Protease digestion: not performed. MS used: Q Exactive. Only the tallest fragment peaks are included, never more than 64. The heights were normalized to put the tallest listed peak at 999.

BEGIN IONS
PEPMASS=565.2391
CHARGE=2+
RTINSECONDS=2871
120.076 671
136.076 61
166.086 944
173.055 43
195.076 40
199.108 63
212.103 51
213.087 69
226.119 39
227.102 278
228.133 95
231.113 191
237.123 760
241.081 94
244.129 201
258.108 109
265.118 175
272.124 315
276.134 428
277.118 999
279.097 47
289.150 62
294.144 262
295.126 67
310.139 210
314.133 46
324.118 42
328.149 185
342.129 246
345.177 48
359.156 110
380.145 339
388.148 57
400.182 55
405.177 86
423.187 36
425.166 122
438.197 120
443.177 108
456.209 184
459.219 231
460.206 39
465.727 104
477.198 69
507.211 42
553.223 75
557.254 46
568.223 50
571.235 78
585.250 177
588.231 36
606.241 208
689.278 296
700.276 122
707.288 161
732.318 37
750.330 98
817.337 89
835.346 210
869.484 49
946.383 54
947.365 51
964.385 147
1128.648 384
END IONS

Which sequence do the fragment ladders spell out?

Precursor record: m/z 565.2391 | charge 2+ | neutral mass 1128.464 Da.

y ladder, starting at 19.018 for water plus a proton, read from the C-terminus:
y1 166.086: +147.068 = F
y2 295.126: +129.040 = E
y3 423.187: +128.061 = Q
y? 750.330: +327.143 = a gap of unknown composition
Last y ion to MH+: 379.14 = a gap of unknown composition

b ladder (N-terminus first), start = proton (1.007):
b2 265.118: +264.111 = a gap (could be T + Y, in either order)
b3 380.145: +115.027 = D
b4 477.198: +97.053 = P
b5 606.241: +129.043 = E
b6 707.288: +101.047 = T
b7 835.346: +128.058 = Q
b8 964.385: +129.039 = E
What is left from the last b ion to MH+ less water: 147.08 = F

Reading, N- to C-terminus: [264.111 Da]DPETQEF (unresolved stretches are given as masses).

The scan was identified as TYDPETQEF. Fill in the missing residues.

TY accounts for the 264.111 gap (calc. 264.111).
Its calculated mass is 1128.461 Da, and the precursor gives 1128.464.

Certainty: 99%
Peak assignments:
136.076  immonium Y
166.086  y1+
199.108  int PE-CO
213.087  int DP
227.102  int PE
237.123  a2+
258.108  int QE
265.118  b2+
277.118  y2-H2O+
279.097  int YD
295.126  y2+
310.139  int PET-H2O
324.118  int DPE-H2O
328.149  int PET
342.129  int DPE
359.156  int ETQ
380.145  b3+
405.177  y3-H2O+
423.187  y3+
443.177  int DPET
456.209  int PETQ
477.198  b4+
507.211  y4-NH3+
585.250  int PETQE
588.231  b5-H2O+
606.241  b5+
689.278  b6-H2O+
707.288  b6+
732.318  y6-H2O+
750.330  y6+
817.337  b7-H2O+
835.346  b7+
946.383  b8-H2O+
947.365  b8-NH3+
964.385  b8+